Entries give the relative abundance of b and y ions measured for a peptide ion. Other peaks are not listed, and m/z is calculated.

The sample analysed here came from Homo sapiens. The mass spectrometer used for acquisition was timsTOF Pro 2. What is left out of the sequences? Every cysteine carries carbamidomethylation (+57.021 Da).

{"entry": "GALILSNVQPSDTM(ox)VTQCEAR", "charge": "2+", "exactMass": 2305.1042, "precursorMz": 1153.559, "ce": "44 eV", "mass_to_charge": [355.234, 468.318, 768.461, 896.520, 1313.546, 1410.599], "abundance": [64, 95, 100, 83, 78, 55], "assignment": ["b4", "b5", "b8", "b9", "y11", "y12"]}

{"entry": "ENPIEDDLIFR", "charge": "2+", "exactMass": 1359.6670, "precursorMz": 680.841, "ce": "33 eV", "mass_to_charge": [244.093, 322.187, 341.146, 435.271, 454.230, 548.355, 583.272, 663.382, 698.299, 778.409, 813.326, 907.452, 1020.536, 1117.589], "abundance": [39, 46, 29, 37, 37, 48, 13, 31, 12, 59, 23, 91, 23, 100], "assignment": ["b2", "y2", "b3", "y3", "b4", "y4", "b5", "y5", "b6", "y6", "b7", "y7", "y8", "y9"]}

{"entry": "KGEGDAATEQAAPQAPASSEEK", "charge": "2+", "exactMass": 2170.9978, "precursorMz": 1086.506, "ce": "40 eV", "mass_to_charge": [405.198, 579.262, 730.337, 747.352, 818.389, 859.379, 1043.500, 1058.475], "abundance": [70, 100, 92, 91, 64, 70, 66, 19], "assignment": ["y3", "y5", "b8", "y7", "y8", "b9", "y10", "b11"]}

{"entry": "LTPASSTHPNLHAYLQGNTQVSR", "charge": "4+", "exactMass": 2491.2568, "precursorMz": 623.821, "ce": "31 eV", "mass_to_charge": [489.278, 704.369, 745.873, 761.390, 849.440, 889.449, 894.955, 968.493, 1002.533, 1165.596, 1236.633], "abundance": [56, 59, 85, 49, 100, 80, 16, 30, 37, 65, 73], "assignment": ["y4", "y6", "b14^2+", "y7", "y15^2+", "y8", "b17^2+", "y17^2+", "y9", "y10", "y11"]}

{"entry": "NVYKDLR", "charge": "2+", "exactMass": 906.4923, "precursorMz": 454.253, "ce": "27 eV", "mass_to_charge": [288.203, 377.182, 403.230, 531.325, 620.304, 694.388, 793.457], "abundance": [33, 37, 44, 53, 49, 100, 20], "assignment": ["y2", "b3", "y3", "y4", "b5", "y5", "y6"]}

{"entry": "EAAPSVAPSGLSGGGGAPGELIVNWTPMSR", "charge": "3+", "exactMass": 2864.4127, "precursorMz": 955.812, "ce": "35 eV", "mass_to_charge": [272.124, 490.244, 555.277, 591.292, 608.829, 626.314, 750.387, 777.371, 785.906, 891.414, 980.505, 990.483, 1103.567, 1120.560, 1216.651, 1366.660, 1499.767], "abundance": [27, 67, 45, 61, 73, 77, 76, 48, 100, 32, 70, 54, 12, 50, 40, 67, 15], "assignment": ["b3", "y4", "b6", "y5", "y10^2+", "b7", "y13^2+", "y6", "y14^2+", "y7", "b11", "y8", "y9", "y23^2+", "y10", "b17", "y13"]}